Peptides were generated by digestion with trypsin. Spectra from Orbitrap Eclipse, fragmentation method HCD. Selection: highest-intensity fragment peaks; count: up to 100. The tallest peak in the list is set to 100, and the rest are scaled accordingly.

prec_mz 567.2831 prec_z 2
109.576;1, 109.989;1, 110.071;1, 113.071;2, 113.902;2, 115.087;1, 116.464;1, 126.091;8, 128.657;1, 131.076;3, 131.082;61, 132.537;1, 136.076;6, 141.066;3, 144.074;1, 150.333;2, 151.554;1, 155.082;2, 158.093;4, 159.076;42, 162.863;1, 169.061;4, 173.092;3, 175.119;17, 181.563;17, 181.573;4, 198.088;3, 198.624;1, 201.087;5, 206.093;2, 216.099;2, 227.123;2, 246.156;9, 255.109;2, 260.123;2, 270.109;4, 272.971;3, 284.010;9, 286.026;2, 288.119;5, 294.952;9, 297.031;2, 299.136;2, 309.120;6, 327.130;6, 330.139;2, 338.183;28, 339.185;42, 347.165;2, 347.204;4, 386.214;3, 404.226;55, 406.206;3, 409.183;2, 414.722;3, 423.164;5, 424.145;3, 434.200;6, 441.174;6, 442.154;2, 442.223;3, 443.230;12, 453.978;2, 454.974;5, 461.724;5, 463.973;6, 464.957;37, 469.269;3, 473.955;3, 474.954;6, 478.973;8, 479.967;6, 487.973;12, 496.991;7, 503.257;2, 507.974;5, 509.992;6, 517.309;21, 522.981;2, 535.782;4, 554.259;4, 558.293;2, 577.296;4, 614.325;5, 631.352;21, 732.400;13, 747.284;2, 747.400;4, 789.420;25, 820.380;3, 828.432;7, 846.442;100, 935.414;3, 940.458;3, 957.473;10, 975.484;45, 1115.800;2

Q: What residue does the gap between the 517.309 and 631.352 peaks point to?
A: The separation is 114.043, consistent with asparagine (N) at residue mass 114.043.

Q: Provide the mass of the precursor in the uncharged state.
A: The calculation (m/z − 1.00728) × 2 returns 1132.552 Da.

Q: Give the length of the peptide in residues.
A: Peptide length = 12 residues.

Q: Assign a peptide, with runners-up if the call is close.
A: SAEGGTNIGTAR
Estimated probability: 99%
Could also be: none close

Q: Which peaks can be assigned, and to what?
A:
175.119: y1 +R
246.156: y2 +A
347.204: y3 +T
404.226: y4 +G
517.309: y5 +I
631.352: y6 +N
732.400: y7 +T
789.420: y8 +G
846.442: y9 +G
975.484: y10 +E
159.076: b2 +SA
288.119: b3 +E
158.093: y1-NH3
386.214: y4-H2O
614.325: y6-NH3
828.432: y9-H2O
414.722: y9-H2O 2+
957.473: y10-H2O
141.066: b2-H2O
270.109: b3-H2O
327.130: b4-H2O
131.082: a2
260.123: a3
155.082: internal TA-H2O
173.092: internal TA
198.088: internal TN-H2O
201.087: internal AE
216.099: internal TN
330.139: internal GGTN

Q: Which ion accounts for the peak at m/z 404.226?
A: That's y4 at m/z 404.226, in other words the last 4 residues (GTAR), charge 1+.